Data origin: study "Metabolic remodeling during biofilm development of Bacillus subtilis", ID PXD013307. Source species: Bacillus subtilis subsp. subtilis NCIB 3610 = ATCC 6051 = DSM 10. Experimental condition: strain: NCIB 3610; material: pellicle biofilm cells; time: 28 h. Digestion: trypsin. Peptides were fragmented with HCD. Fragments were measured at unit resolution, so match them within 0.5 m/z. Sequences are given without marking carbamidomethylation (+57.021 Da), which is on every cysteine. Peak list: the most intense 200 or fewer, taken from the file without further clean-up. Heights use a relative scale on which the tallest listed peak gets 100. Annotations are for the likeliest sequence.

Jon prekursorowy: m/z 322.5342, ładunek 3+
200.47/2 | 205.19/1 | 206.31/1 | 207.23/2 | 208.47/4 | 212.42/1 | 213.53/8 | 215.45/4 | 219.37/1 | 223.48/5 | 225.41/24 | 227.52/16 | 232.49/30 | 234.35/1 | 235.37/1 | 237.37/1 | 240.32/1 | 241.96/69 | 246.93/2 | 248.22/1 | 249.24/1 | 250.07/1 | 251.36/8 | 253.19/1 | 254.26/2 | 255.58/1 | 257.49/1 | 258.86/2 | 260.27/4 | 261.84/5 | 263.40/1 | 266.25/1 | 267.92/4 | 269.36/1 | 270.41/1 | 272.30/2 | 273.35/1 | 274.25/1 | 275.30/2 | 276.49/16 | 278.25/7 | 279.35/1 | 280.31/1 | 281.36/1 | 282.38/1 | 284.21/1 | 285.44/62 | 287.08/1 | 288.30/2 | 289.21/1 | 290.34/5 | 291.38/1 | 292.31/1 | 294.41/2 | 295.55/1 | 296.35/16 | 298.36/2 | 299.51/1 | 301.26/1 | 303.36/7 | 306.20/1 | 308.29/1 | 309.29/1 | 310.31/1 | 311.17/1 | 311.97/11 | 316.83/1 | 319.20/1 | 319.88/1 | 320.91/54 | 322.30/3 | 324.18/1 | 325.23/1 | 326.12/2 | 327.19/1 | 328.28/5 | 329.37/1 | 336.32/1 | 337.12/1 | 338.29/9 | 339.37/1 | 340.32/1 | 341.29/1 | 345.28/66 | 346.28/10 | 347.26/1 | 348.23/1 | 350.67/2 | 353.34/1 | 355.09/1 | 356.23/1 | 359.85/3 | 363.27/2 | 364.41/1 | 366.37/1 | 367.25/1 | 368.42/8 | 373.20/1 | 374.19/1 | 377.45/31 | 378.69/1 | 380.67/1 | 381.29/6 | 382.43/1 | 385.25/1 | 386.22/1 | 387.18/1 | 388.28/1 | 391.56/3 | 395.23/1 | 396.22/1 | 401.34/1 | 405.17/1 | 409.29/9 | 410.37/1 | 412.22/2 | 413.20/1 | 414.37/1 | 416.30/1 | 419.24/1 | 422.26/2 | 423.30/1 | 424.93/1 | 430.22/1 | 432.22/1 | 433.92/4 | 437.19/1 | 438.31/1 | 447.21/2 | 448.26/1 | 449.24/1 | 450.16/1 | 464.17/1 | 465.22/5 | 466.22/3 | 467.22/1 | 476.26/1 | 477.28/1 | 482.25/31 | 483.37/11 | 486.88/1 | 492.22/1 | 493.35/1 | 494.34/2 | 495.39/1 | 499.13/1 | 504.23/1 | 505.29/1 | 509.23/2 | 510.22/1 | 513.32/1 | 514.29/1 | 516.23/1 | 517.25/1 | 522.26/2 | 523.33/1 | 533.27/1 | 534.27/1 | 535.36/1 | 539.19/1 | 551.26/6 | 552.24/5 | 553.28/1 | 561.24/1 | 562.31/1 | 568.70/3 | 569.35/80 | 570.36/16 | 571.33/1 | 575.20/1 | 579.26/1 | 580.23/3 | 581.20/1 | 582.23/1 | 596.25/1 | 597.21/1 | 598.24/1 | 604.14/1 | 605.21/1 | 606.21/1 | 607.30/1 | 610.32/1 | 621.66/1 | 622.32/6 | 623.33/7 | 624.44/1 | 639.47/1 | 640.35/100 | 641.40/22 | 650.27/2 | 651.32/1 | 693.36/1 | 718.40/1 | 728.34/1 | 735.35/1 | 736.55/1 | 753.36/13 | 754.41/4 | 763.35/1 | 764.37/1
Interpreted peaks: y4++ = 241.96; y5++ = 285.44; y3 = 345.28; y7++ = 377.45; y8++ = 433.92; y4 = 482.25; y4 isotope = 483.37; y5 = 569.35; y5 isotope = 570.36; y6 = 640.35; y6 isotope = 641.40; y7 = 753.36; y7 isotope = 754.41
Peptide: VLLASHLGR
Estimated confidence: 0.99
Modifications: none
Chemical formula: C43H76N14O11
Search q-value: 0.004
Species: Bacillus subtilis
Order not shown by the fragments: L7-R9